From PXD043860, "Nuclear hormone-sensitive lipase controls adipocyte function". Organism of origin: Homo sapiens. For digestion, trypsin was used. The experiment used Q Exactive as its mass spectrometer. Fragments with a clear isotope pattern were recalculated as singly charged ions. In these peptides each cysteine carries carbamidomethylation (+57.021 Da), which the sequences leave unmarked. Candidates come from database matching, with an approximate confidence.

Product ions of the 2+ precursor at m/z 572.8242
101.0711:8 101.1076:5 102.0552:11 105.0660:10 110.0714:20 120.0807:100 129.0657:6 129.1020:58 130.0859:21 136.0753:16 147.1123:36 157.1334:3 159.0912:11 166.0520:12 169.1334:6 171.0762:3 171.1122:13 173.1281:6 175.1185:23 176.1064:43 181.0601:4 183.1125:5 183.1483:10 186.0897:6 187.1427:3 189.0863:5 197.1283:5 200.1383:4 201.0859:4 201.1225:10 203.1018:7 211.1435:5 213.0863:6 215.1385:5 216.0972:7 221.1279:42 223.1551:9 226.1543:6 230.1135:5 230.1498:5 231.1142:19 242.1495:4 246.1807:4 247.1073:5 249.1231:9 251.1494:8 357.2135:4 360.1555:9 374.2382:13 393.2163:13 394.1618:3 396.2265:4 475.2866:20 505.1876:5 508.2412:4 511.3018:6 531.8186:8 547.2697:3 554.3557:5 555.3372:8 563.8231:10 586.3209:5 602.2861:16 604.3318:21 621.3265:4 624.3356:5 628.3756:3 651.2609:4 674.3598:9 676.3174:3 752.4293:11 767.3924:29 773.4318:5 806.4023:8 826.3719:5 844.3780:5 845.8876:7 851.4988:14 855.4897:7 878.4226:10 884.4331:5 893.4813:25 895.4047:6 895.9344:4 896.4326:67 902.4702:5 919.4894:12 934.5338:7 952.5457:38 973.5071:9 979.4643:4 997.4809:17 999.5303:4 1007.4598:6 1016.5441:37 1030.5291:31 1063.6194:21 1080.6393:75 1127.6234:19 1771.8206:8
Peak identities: 147.1123 y1, 393.2163 y3, 508.2412 y4, 621.3265 y5, 806.4023 y7, 919.4894 y8, 1016.5441 y9, 226.1543 b2, 752.4293 b7, 851.4988 b8, 129.1020 y1-H2O, 130.0859 y1-NH3, 230.1498 y2-CH4SO, 855.4897 y8-CH4SO, 902.4702 y8-NH3, 952.5457 y9-CH4SO, 934.5338 b9-CH4SO, 101.1076 a1
Suggested sequence: KPLNALDVM(ox)K - 0.99
Mods: oxidation on M9 | Molecular formula: C50H89N13O15S | Calculated mass: 1143.6322 Da | Precursor error: +1.5 ppm | Intensity explained: 22% | Protein's organism: Homo sapiens | Measured neutral mass: 1143.634 Da